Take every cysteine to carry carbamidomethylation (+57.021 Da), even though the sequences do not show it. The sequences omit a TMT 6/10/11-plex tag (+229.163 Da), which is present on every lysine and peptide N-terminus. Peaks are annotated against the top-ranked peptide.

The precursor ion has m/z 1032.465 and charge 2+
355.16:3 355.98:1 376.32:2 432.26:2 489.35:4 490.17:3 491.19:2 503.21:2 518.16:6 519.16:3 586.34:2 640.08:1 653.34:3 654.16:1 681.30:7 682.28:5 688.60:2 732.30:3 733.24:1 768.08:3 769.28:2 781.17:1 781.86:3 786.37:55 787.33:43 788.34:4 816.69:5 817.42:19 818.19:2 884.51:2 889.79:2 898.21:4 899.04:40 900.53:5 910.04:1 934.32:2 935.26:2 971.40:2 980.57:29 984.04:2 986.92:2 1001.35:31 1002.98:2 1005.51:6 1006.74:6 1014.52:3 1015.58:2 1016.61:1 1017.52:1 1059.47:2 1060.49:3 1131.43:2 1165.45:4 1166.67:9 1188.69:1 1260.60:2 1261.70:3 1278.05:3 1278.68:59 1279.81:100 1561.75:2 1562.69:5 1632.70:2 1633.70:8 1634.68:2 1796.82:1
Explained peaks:
y3	432.26
y4	503.21
y6	786.37
y13	1562.69
b6	732.30
b8	934.32
b9	1005.51
b10	1165.45
b11	1278.68
b13	1561.75
b14	1632.70
b5-NH3	586.34
b11-H2O	1260.60
b6 M+1	733.24
Hits:
* SGAGTEDSACIPWAYYS [99%]
Mods: only the fixed ones | Monoisotopic mass: 2062.9145 Da | Explained intensity: 27% | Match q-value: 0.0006 | Protein: Ceruloplasmin (CP, P00450) | Peptide ends: one end was not made by the enzyme | Order not shown by the fragments: S1-G4, T5-E6, D7-S8, P12-W13, Y15-S17

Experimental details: Taxon: Homo sapiens. Conditions of this sample: material: bronchoalveolar lavage fluid supernatant; mixed groups: active TB pretreatment and end of treatment in one TMT set; extract: albumin and IgG depleted, C18 StageTip fractionated peptides; fraction: fraction 3. Protein digestion was performed with trypsin. Tandem mass spectra were obtained on Orbitrap Fusion Lumos by means of CID fragmentation. MS2 resolution: low (0.5 m/z tolerance).